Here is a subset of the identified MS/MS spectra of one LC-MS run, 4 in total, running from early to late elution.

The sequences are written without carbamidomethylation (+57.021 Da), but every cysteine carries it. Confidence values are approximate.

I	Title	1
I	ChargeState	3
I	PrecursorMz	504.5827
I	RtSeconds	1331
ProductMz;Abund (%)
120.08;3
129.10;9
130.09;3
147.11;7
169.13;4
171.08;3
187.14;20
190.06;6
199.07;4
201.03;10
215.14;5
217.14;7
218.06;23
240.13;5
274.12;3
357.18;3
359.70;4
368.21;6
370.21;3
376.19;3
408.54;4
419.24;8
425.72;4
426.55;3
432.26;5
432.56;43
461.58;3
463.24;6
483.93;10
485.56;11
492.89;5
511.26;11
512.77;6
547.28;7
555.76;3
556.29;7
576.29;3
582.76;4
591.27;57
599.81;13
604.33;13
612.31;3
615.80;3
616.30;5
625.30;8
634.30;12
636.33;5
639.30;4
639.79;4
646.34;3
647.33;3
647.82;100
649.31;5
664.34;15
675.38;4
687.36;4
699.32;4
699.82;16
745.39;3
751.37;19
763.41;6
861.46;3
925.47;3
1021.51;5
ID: ESPSSVADDHLVQK (90%)
Mass error: -0.1 ppm; Neutral mass: 1510.726 Da
Annotation: 129.10 y(1)-H2O, 130.09 y(1)-NH3, 147.11 y(1), 199.07 b(2)-H2O, 370.21 y(6)++, 432.56 y(12)+++, 463.24 y(8)++, 512.77 y(9)++, 547.28 y(10)-H2O++, 556.29 y(10)++, 599.81 y(11)++, 925.47 y(8)

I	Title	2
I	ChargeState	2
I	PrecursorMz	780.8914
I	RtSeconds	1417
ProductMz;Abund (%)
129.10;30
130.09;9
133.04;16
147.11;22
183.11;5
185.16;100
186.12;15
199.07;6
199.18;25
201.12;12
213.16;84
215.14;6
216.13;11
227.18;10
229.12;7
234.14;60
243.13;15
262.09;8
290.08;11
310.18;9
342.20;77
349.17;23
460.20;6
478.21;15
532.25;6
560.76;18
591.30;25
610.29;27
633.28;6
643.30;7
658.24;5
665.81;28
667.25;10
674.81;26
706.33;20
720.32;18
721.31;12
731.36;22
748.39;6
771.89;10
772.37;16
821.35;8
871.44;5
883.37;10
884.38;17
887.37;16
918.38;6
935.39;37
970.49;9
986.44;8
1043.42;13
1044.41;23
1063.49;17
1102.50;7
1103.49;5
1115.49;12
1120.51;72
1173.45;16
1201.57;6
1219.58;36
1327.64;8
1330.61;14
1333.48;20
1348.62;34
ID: VIEVGKNDDLEDSK (99%)
Mass error: +0.2 ppm; Neutral mass: 1559.768 Da
Annotation: 129.10 y(1)-H2O, 130.09 y(1)-NH3, 147.11 y(1), 185.16 a(2), 186.12 int(GK), 201.12 int(EV-CO), 213.16 b(2), 215.14 int(IE-CO), 216.13 y(2)-H2O, 229.12 int(EV), 234.14 y(2), 243.13 int(IE), 342.20 b(3), 349.17 y(3), 460.20 y(4)-H2O, 478.21 y(4), 532.25 y(9)++, 560.76 y(10)++, 591.30 y(5), 610.29 y(11)++, 665.81 y(12)-H2O++, 674.81 y(12)++, 706.33 y(6), 731.36 y(13)++, 771.89 precursor-H2O++, 772.37 precursor-NH3++, 821.35 y(7), 935.39 y(8), 970.49 b(9), 1063.49 y(9), 1102.50 y(10)-H2O, 1103.49 y(10)-NH3, 1120.51 y(10), 1201.57 y(11)-H2O, 1219.58 y(11), 1327.64 b(12), 1330.61 y(12)-H2O, 1348.62 y(12)

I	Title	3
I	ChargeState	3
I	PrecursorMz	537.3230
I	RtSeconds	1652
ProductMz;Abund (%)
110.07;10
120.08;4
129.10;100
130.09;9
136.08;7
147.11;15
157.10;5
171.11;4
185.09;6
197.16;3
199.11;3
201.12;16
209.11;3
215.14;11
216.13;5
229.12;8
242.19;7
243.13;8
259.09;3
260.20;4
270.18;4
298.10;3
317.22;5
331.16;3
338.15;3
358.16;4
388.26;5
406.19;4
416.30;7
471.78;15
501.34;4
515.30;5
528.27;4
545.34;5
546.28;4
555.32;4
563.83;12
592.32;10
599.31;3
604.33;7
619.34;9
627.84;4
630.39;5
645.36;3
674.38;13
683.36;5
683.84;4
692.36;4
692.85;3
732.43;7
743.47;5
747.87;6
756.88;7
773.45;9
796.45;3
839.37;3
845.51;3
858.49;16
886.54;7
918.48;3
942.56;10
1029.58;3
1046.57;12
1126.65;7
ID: IKIEPSPLKENTLK (99%)
Mass error: +1.3 ppm; Neutral mass: 1608.947 Da
Annotation: 129.10 y(1)-H2O, 130.09 y(1)-NH3, 147.11 y(1), 242.19 b(2), 260.20 y(2), 471.78 y(8)++, 515.30 y(9)++, 563.83 y(10)++, 604.33 y(5), 619.34 y(11)-H2O++, 732.43 y(6), 845.51 y(7), 942.56 y(8), 1126.65 y(10)

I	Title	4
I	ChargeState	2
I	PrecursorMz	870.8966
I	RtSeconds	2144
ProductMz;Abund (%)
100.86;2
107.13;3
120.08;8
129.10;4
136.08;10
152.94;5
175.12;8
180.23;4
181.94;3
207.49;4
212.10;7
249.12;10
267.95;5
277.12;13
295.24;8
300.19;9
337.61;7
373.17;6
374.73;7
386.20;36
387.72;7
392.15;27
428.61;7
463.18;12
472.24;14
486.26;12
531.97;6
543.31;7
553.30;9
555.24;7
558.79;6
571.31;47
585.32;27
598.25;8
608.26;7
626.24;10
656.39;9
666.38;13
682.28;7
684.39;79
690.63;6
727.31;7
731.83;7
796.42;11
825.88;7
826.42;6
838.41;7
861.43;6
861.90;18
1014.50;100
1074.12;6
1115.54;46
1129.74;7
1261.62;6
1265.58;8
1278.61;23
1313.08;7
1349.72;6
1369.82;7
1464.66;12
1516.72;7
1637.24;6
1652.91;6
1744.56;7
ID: FEDAYTPTIEDFHR (90%)
Mass error: -0.3 ppm; Neutral mass: 1739.779 Da
Annotation: 120.08 imm F, 136.08 imm Y, 175.12 y(1), 249.12 a(2), 277.12 b(2), 392.15 b(3), 463.18 b(4), 598.25 a(5), 626.24 b(5), 861.90 precursor-H2O++, 1014.50 y(8), 1115.54 y(9), 1278.61 y(10), 1464.66 y(12)

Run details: Experimental condition: run type: standard. Peptides were fragmented with HCD. These are synthetic peptides, not a digest.